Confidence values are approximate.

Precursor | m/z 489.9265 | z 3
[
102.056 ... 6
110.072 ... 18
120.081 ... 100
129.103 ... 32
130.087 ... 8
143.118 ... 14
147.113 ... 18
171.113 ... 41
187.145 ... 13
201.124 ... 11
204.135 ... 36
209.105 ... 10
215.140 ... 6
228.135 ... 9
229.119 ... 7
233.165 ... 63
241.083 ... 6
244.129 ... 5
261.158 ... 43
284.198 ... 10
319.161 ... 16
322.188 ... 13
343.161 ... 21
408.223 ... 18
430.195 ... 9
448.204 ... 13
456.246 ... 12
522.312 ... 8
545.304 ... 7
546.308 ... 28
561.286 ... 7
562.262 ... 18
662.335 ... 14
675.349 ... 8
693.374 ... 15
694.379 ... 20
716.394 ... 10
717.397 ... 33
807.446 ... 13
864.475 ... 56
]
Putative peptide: EELAHLITIEN(deam)GK (99%)
Molecular formula: C64H106N16O23
Monoisotopic mass: 1466.7617 Da
Explained intensity: 28%
Bonds covered: 6 of 12
Species: Bacillus subtilis
Residues whose order the peaks leave open: E1-I7
Marked peaks:
ion	m/z
y2	204.135
y1-H2O	129.103
b5-H2O	562.262
imm H	110.072
y1	147.113
y3	319.161
y6	662.335
y4	448.204
internal LAH	322.188
y4-H2O	430.195
y1-NH3	130.087
b6-H2O	675.349
y5	561.286
b2-H2O	241.083
a1	102.056

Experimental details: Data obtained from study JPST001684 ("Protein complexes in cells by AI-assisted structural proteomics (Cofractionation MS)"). Material from Bacillus subtilis subsp. subtilis str. 168 was analysed. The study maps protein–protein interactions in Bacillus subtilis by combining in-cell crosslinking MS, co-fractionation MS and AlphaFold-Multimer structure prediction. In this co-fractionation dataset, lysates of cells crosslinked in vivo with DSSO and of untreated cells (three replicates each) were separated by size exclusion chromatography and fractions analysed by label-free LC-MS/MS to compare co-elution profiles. Proteins were digested with trypsin. MS/MS acquired on Q Exactive.